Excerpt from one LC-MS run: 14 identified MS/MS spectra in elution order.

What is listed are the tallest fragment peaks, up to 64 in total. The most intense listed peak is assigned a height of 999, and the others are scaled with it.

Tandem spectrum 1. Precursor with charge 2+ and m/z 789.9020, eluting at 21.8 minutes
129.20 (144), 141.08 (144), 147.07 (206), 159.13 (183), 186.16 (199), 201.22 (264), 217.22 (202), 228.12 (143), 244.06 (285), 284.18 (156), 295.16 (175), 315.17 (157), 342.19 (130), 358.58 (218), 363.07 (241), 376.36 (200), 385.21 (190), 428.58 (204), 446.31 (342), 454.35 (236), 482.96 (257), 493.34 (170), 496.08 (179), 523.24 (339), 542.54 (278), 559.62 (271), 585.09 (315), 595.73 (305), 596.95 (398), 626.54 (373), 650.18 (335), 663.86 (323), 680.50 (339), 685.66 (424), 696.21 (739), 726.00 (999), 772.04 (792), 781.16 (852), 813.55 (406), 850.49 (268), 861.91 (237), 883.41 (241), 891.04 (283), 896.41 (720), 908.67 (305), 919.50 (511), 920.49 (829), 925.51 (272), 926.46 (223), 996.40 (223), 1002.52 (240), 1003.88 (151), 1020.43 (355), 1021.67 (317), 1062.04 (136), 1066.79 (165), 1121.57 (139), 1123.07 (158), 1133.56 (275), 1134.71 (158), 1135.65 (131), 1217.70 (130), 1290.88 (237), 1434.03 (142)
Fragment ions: 129.20 = y1-H2O, 147.07 = y1, 228.12 = b3-H2O, 315.17 = b4-H2O, 363.07 = y3, 446.31 = b5, 696.21 = y13++, 781.16 = p-H2O++, 919.50 = y8, 1002.52 = y9-H2O, 1020.43 = y9, 1133.56 = y10, 1134.71 = y10 13C
Sequence: STGSLLTPSRSESEK - strong, 90%
Intensity explained: 23% | Stretches of unproven order: S1-T2, G3-L5, P8-E12, S13-E14

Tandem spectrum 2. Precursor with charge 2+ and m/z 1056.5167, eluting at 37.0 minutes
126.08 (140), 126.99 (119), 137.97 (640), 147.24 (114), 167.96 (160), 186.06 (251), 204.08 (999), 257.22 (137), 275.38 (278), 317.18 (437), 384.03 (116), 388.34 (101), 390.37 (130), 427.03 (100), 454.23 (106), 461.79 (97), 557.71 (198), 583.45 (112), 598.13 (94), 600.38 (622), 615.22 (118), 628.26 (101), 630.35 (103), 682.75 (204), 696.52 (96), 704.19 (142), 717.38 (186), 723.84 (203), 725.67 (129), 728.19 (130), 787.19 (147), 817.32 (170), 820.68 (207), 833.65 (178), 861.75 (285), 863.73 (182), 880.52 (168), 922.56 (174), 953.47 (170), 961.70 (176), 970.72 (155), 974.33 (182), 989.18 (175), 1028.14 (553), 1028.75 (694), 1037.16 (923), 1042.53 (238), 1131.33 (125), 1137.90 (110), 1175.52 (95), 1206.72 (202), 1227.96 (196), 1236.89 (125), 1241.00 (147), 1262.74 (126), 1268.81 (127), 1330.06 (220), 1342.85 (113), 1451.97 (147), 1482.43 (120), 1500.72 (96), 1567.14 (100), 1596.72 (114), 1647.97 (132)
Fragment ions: 147.24 = y1, 257.22 = y2-H2O, 275.38 = y2, 317.18 = b3, 390.37 = y3, 583.45 = y5-NH3, 600.38 = y5, 961.70 = y8, 1028.14 = y19++, 1451.97 = y13
Sequence: GMQLSGSTSNSTPYTPLDKK - strong, 90%
Intensity explained: 20% | Stretches of unproven order: M2-Q3, L4-S7, T8-T12, P13-T15, P16-L17

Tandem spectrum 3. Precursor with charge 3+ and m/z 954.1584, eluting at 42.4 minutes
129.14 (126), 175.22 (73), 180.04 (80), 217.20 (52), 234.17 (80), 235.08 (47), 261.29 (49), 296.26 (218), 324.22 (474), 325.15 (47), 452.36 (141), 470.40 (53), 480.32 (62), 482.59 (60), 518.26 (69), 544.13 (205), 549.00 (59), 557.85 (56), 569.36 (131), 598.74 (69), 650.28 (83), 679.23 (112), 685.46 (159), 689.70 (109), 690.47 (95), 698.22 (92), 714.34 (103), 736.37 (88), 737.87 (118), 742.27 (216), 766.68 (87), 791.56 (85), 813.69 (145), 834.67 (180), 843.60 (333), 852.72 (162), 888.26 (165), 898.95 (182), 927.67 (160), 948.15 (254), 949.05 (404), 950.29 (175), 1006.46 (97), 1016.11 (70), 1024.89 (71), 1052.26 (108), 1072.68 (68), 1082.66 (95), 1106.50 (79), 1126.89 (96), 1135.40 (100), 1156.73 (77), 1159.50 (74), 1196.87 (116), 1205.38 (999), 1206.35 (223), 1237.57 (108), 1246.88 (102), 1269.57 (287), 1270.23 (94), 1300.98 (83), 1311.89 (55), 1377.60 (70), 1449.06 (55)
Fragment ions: 129.14 = y1-H2O, 261.29 = y2, 296.26 = a2, 324.22 = b2, 452.36 = b3, 480.32 = b8++, 518.26 = y4, 685.46 = b6-H2O, 698.22 = b12-H2O++ or b12-NH3++, 742.27 = b13++, 948.15 = p-H2O+++, 1106.50 = b19++, 1205.38 = y21++, 1269.57 = y22++, 1300.98 = b22++, 1377.60 = y11
Sequence: HWKPPGQQKPEVAPIQYNIMEQNK - strong, 90%
Intensity explained: 38% | Stretches of unproven order: H1-W2, P4-Q8, K9-A13, P14-I19, E21-Q22, N23-K24

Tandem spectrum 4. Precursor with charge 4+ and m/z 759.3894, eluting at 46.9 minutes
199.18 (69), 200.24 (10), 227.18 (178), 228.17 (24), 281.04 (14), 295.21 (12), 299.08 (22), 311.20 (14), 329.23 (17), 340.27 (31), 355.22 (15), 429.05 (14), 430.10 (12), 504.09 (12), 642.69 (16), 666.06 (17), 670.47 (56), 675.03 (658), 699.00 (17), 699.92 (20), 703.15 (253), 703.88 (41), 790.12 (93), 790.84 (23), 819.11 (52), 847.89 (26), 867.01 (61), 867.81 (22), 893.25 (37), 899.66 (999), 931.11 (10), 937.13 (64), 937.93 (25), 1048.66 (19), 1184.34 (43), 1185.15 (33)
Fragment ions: 199.18 = a2, 227.18 = b2, 299.08 = y3-H2O, 340.27 = b3, 790.12 = y22+++, 847.89 = y24+++, 867.01 = y25+++, 937.13 = y27+++, 1184.34 = y22++
Sequence: LLLPGSSPSSPEDEVKDREGEVTASHGLK - strong, 90%
Intensity explained: 19% | Stretches of unproven order: P8-K29

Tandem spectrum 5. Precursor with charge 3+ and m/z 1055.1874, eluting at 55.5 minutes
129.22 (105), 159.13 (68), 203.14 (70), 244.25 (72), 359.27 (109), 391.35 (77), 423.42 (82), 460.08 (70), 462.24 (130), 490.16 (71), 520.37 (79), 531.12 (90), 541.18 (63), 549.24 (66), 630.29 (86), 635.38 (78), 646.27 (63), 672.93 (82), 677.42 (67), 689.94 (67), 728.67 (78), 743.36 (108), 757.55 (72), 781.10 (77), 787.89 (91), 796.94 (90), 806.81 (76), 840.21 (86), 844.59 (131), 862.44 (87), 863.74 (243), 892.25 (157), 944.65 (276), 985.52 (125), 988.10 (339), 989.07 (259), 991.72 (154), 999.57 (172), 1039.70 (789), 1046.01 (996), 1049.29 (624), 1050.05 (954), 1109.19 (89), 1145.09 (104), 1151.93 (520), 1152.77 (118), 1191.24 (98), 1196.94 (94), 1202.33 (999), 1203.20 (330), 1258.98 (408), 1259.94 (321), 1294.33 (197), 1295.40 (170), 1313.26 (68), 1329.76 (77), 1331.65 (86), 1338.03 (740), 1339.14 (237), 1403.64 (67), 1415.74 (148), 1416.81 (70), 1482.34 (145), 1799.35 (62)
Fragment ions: 203.14 = b2, 244.25 = y2-H2O, 359.27 = y3, 391.35 = b4, 462.24 = a5, 490.16 = b5, 549.24 = a6, 630.29 = b7-H2O, 728.67 = y7, 743.36 = b8-H2O, 757.55 = b16-H2O++, 862.44 = b9, 892.25 = y28+++, 988.10 = y31+++, 999.57 = b10, 1039.70 = y22++, 1049.29 = p-H2O+++, 1151.93 = y24++, 1202.33 = y25++, 1258.98 = y26++, 1294.33 = y27++, 1338.03 = y28++, 1403.64 = b30++, 1415.74 = y30++ or y15-NH3
Sequence: MAMGVSALTHSPSSSSISSVSSVASSVGGRPSR - strong, 90%
Intensity explained: 49% | Stretches of unproven order: M1-A2, M3-G4, P12-S26, V27-R30, P31-R33

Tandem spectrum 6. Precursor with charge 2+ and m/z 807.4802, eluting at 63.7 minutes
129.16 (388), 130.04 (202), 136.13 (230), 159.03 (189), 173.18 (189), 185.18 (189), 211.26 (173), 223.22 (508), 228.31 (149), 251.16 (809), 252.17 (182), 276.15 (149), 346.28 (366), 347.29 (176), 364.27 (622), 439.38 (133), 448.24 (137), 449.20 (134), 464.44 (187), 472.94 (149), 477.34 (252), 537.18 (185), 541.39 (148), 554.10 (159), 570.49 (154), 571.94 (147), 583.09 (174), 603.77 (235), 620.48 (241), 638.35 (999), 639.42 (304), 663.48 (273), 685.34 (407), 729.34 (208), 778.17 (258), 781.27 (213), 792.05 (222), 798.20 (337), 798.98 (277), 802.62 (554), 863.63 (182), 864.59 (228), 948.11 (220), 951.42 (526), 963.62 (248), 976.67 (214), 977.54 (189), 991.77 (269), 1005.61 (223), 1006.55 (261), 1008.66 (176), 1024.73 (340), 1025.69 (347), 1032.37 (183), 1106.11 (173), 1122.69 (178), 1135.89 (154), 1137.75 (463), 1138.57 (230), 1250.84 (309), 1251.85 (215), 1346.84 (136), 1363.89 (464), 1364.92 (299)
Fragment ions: 129.16 = y1-H2O, 159.03 = imm(W), 223.22 = a2, 251.16 = b2, 346.28 = b3-H2O, 347.29 = y3, 364.27 = b3, 477.34 = b4, 541.39 = y5, 620.48 = y6-H2O, 638.35 = y6, 639.42 = y6 13C, 663.48 = b5, 798.20 = p-H2O++, 863.63 = b7, 864.59 = y8, 951.42 = y9, 976.67 = b8, 1137.75 = y10, 1138.57 = y10 13C, 1250.84 = y11, 1251.85 = y11 13C, 1346.84 = y12-NH3, 1363.89 = y12, 1364.92 = y12 13C
Sequence: HLILWSLLPGHTVK - very strong, 99%
Intensity explained: 52% | Stretches of unproven order: H1-L2, G10-H11, T12-K14

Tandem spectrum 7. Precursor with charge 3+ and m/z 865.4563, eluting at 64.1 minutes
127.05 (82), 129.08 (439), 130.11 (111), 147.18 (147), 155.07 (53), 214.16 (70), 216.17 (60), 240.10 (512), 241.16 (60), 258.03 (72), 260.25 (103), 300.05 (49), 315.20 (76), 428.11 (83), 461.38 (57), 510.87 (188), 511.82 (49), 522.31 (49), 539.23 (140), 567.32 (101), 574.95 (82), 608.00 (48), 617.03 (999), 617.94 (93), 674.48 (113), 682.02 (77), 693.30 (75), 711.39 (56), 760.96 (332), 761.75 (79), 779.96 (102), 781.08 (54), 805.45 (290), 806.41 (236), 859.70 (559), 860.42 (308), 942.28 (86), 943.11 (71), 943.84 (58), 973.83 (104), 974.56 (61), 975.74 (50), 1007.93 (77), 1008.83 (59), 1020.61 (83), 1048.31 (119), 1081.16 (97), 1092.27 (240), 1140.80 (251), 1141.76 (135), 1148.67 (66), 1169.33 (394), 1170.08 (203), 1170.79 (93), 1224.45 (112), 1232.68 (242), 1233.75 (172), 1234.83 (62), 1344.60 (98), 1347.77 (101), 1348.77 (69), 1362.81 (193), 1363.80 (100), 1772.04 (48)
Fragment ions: 129.08 = y1-H2O, 147.18 = y1, 240.10 = b2-H2O, 260.25 = y2, 315.20 = b3, 461.38 = b9++, 510.87 = y9++, 522.31 = y4, 574.95 = b11++, 617.03 = y11++, 674.48 = y12++, 682.02 = b13++, 693.30 = b7-H2O, 711.39 = b7, 760.96 = y21+++, 805.45 = y7, 859.70 = p-H2O+++, 1007.93 = y18++, 1020.61 = y9, 1092.27 = y20++, 1140.80 = y21++, 1148.67 = b11, 1169.33 = y22++, 1224.45 = y23-H2O++ or b23++, 1232.68 = y11, 1233.75 = y11 13C, 1347.77 = y12, 1348.77 = y12 13C, 1362.81 = b13, 1363.80 = b13 13C, 1772.04 = b17-H2O
Sequence: EKGPPAMLPINVDPDSKPGEYVLK - very strong, 99%
Intensity explained: 67% | Stretches of unproven order: E1-K2, P5-A6, L8-P9, I10-N11, P14-D15, S16-K17, P18-E20, Y21-V22

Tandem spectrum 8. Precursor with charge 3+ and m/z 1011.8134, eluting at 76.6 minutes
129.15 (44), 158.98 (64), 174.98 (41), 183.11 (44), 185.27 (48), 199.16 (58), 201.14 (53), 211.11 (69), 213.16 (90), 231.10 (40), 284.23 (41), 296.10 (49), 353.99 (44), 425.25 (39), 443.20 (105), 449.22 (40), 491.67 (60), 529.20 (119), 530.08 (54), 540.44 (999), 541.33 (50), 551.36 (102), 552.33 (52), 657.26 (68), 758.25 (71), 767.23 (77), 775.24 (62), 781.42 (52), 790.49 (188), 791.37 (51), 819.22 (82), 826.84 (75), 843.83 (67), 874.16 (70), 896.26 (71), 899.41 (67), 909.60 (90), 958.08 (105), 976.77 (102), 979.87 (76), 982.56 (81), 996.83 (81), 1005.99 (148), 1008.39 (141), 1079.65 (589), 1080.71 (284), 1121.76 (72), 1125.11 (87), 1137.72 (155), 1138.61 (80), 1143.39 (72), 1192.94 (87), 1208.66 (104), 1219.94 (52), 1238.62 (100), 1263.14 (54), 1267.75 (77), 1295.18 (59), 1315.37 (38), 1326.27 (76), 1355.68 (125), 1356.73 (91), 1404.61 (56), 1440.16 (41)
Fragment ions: 443.20 = y8++, 529.20 = y5, 530.08 = y5 13C, 540.44 = y10++, 551.36 = b5, 657.26 = y6, 781.42 = b15-H2O++, 790.49 = b15++, 982.56 = y9, 1005.99 = p-H2O+++, 1079.65 = y10, 1080.71 = y10 13C, 1137.72 = b11, 1138.61 = b11 13C, 1208.66 = y11, 1355.68 = y12, 1356.73 = y12 13C
Sequence: SNLHVPGMDSVPDTEVFEPPEVQPGAER - strong, 90%
Intensity explained: 52% | Stretches of unproven order: S1-V5, P6-V11, P12-E15, E21-V22, P24-R28

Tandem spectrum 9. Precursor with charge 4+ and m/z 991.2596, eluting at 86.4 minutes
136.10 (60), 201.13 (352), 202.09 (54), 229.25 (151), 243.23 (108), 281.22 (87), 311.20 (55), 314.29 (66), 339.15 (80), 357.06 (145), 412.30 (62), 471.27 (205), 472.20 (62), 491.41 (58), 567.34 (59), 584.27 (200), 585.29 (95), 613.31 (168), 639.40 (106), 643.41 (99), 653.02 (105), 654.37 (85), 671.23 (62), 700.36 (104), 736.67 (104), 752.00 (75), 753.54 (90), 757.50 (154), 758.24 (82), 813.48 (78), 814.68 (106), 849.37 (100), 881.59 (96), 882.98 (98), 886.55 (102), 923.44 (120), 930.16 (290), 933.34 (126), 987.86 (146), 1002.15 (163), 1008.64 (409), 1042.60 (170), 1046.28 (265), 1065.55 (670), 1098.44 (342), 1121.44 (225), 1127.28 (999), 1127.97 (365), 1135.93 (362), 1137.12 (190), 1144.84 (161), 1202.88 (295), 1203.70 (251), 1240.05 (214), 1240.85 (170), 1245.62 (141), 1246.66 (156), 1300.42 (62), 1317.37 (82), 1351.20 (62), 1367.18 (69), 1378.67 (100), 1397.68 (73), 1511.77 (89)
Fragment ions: 201.13 = a2, 229.25 = b2, 339.15 = b3-H2O, 471.27 = b4, 472.20 = b4 13C, 567.34 = b5-NH3, 584.27 = b5, 585.29 = b5 13C, 613.31 = y5, 643.41 = a6, 654.37 = b6-NH3, 700.36 = y6, 757.50 = y22+++, 813.48 = y7, 886.55 = y17++ or b17-H2O++, 930.16 = y18++, 987.86 = b19++, 1008.64 = y29+++, 1042.60 = y10, 1046.28 = y30+++, 1127.28 = y33+++, 1135.93 = y22++, 1202.88 = y35+++, 1245.62 = y36+++, 1246.66 = b12-H2O, 1397.68 = y14, 1511.77 = y15
Sequence: DIQNLSVGLPRAEEGLPANESFLNGNLAGATLSPMHTK - strong, 90%
Intensity explained: 51% | Stretches of unproven order: D1-I2, S6-G8, P10-L16, P17-N19, S21-L23, G25-A28, G29-T31, P34-K38

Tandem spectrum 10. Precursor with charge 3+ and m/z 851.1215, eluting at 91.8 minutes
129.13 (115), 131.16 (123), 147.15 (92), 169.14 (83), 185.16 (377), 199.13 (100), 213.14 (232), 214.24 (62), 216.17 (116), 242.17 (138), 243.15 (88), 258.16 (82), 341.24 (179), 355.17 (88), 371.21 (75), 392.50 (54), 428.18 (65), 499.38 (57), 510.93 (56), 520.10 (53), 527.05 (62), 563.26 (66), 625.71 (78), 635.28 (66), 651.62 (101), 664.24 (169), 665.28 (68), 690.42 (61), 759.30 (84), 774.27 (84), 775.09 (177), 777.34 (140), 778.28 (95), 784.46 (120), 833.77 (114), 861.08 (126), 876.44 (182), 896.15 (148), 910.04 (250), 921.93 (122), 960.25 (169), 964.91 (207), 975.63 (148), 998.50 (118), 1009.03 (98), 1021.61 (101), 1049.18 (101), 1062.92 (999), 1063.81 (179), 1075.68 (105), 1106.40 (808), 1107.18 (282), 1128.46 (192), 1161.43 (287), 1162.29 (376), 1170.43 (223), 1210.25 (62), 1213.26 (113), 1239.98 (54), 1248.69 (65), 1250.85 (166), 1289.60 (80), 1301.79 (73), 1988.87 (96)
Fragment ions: 129.13 = y1-H2O, 147.15 = y1, 185.16 = a2, 213.14 = b2, 341.24 = b3, 428.18 = b4, 563.26 = y5, 625.71 = b12++, 651.62 = y12++, 664.24 = y6, 665.28 = y6 13C, 759.30 = y7-H2O, 777.34 = y7, 876.44 = y8, 964.91 = y18++, 1062.92 = y20++, 1075.68 = y10, 1106.40 = y21++, 1161.43 = b11-H2O or y22-H2O++, 1301.79 = y12, 1988.87 = b19
Sequence: VLQSPVSSEDHAILQAVLTGDLMK - strong, 90%
Intensity explained: 47% | Stretches of unproven order: V1-L2, P5-V6, S7-A12, Q15-A16, G20-M23

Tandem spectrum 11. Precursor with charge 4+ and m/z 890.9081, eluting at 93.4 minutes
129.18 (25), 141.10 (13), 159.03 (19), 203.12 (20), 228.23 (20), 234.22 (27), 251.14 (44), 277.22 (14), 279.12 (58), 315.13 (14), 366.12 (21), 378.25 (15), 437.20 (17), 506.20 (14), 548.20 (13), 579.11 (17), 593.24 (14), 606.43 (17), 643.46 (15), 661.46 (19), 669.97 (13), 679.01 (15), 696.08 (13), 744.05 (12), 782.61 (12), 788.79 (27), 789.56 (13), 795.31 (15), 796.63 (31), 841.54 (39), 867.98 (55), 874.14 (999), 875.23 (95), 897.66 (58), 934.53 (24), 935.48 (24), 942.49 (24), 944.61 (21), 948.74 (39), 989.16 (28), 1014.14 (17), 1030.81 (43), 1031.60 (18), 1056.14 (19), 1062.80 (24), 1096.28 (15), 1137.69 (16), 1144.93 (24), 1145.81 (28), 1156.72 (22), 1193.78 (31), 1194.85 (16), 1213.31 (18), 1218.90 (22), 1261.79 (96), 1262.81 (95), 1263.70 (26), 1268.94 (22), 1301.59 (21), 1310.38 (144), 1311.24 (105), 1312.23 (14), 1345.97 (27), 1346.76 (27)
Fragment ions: 129.18 = y1-H2O, 234.22 = y2, 251.14 = a2, 279.12 = b2, 841.54 = y22+++, 874.14 = y15++, 897.66 = y24+++, 942.49 = b8, 1261.79 = y22++, 1310.38 = y23++, 1345.97 = y24++
Sequence: FMVQSMFAPPDTSDMEAVWKEAKPEDLMDSK - very strong, 99%
Intensity explained: 54% | Stretches of unproven order: F1-M2, V3-F7, P10-E16, A17-D29, S30-K31

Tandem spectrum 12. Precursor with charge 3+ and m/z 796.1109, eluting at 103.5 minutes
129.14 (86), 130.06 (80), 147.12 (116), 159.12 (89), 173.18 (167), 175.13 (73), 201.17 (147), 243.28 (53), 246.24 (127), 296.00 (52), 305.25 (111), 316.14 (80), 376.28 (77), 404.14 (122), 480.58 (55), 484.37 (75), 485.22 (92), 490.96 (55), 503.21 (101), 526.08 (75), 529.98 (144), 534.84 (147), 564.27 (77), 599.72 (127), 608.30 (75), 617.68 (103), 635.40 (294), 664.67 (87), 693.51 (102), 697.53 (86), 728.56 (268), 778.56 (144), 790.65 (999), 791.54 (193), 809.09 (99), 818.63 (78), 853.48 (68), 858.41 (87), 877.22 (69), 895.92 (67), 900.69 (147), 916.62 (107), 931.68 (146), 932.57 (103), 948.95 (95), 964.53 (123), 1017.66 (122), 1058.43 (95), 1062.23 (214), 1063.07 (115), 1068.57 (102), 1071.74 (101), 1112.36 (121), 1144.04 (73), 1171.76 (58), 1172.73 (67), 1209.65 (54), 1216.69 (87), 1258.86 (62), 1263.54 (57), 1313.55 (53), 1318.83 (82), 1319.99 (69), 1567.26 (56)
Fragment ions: 129.14 = y1-H2O, 147.12 = y1, 175.13 = b2, 246.24 = y2, 529.98 = b10++, 534.84 = y9++, 608.30 = y10++, 728.56 = b13++, 931.68 = y8, 932.57 = y8 13C, 1058.43 = b10, 1062.23 = b19-H2O++, 1068.57 = y9, 1171.76 = b11, 1318.83 = b12, 1319.99 = b12 13C
Sequence: SSLVLRDMGVIFHTIEQLTVK - strong, 90%
Intensity explained: 26% | Stretches of unproven order: L3-V10, T14-T19

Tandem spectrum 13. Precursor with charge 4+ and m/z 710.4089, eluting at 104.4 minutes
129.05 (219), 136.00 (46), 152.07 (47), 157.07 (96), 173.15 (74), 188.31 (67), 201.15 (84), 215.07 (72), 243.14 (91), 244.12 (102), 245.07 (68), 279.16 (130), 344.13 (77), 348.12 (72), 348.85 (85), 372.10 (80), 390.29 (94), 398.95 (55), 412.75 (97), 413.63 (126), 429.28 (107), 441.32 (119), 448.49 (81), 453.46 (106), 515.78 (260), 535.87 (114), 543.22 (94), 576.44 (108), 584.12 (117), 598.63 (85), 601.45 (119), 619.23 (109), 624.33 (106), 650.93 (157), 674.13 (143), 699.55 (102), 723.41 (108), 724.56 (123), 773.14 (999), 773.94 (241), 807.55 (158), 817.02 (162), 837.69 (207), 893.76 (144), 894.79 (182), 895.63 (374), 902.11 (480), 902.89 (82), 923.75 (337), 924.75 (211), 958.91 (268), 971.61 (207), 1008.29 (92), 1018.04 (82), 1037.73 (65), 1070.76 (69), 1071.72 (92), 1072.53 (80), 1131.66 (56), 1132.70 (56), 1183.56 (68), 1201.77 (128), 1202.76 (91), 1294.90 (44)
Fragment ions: 157.07 = b2, 244.12 = y2, 372.10 = y3, 429.28 = y4, 515.78 = y14+++, 535.87 = y10++, 601.45 = y11++, 650.93 = y12++, 723.41 = b7, 724.56 = y13++, 773.14 = y14++, 807.55 = b8-NH3, 837.69 = y15++, 902.11 = y16++, 923.75 = b9, 924.75 = b9 13C, 958.91 = y17++, 971.61 = y9, 1008.29 = y18++, 1070.76 = y10, 1201.77 = y11, 1202.76 = y11 13C, 1294.90 = b12
Sequence: GVVLRVVTVLEEPFVMVSENVLGKPK - very strong, 99%
Intensity explained: 51% | Stretches of unproven order: G1-V2, V3-V7, S18-L22, P25-K26

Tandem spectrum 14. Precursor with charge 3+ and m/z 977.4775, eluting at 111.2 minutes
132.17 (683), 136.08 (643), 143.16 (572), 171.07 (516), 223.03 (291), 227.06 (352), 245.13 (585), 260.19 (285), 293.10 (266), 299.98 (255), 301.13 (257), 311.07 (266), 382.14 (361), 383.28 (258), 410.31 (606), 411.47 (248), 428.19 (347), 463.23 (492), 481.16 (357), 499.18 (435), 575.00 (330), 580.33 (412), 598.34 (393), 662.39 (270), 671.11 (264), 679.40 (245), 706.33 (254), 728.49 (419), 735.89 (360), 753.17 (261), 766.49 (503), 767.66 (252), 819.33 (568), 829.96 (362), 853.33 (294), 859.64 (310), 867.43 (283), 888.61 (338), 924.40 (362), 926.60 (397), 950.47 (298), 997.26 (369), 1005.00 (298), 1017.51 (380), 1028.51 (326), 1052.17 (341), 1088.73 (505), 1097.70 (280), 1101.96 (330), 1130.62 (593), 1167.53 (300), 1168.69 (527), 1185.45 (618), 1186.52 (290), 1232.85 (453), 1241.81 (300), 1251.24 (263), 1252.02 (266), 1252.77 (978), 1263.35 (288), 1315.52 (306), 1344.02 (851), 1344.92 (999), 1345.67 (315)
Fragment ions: 132.17 = y1, 136.08 = imm(Y), 227.06 = y2-H2O, 245.13 = y2, 299.98 = b7++, 301.13 = a4, 311.07 = b4-H2O, 410.31 = y7++ or b5-H2O, 428.19 = b5, 499.18 = b6, 580.33 = b7-H2O, 598.34 = b7, 735.89 = b15++, 819.33 = y7, 950.47 = y8, 1097.70 = y9, 1167.53 = y20++, 1168.69 = y10, 1185.45 = b22++, 1252.02 = y22++, 1315.52 = b24++, 1344.02 = b25++
Sequence: SGPSVAVSVQTKDDVYEAFMKEMEGLL - very strong, 99%
Intensity explained: 38% | Stretches of unproven order: S1-V5, S8-V15, Y16-E17, K21-E22, M23-E24

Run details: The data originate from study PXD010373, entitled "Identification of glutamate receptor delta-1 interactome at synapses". Taxonomy: Mus musculus. The study maps proteins that bind the glutamate receptor delta-1 (GluD1) at developing synapses, to explain how it organises inhibitory synapses. GluD1 was immunoprecipitated from synaptic membrane fractions of postnatal day 15 mouse brains in three independent replicates, each compared with a control pull-down using total rabbit IgG. Recorded for this sample: strain: Swiss; material: brain synaptic membrane fraction; time: postnatal day 15; extract: immunoprecipitation, on-bead tryptic digest. Enzyme: trypsin. Tandem mass spectra were obtained on Orbitrap Fusion Lumos by means of HCD fragmentation. The fragment scans are low resolution (about ±0.5 m/z).